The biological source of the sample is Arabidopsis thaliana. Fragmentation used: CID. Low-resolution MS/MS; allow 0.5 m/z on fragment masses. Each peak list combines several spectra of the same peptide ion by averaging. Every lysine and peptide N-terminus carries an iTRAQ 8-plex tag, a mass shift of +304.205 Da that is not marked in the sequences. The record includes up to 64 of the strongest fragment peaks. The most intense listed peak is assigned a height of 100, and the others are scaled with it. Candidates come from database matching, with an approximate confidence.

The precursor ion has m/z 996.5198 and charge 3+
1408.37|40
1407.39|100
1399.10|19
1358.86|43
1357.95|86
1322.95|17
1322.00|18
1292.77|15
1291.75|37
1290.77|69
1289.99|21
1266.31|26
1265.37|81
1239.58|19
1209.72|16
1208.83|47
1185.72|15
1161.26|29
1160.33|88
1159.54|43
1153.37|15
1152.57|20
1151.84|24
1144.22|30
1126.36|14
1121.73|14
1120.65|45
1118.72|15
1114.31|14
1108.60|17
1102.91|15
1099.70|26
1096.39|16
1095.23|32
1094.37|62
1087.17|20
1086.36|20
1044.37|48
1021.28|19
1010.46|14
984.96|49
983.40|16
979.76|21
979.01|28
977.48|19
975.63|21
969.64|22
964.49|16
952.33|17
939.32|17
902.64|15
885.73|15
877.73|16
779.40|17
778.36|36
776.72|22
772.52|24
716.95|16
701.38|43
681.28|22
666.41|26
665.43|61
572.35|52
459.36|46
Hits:
#1 AYGVNVIVAVNM(ox)FATDTEAELNAVR, 0.90
PTMs: oxidation on M12
Elemental formula: C124[13C]7H211N34[15N]O42S
Intensity explained: 41%
Protein: Formate--tetrahydrofolate ligase (THFS, Q9SPK5)
Position in protein: 446-470
Taxon: Arabidopsis thaliana
Interpreted peaks:
459.36  y4
572.35  y5
701.38  y6
772.52  y7
1120.65  b8
1290.77  b10
776.72  b12²⁺
885.73  b14²⁺
1044.37  b17²⁺
1108.60  b18²⁺
1144.22  b19²⁺
1208.83  b20²⁺
1265.37  b21²⁺
1357.95  b23²⁺
1407.39  b24²⁺
1099.70  b18-H2O²⁺
1121.73  b8 iso1
1291.75  b10 iso1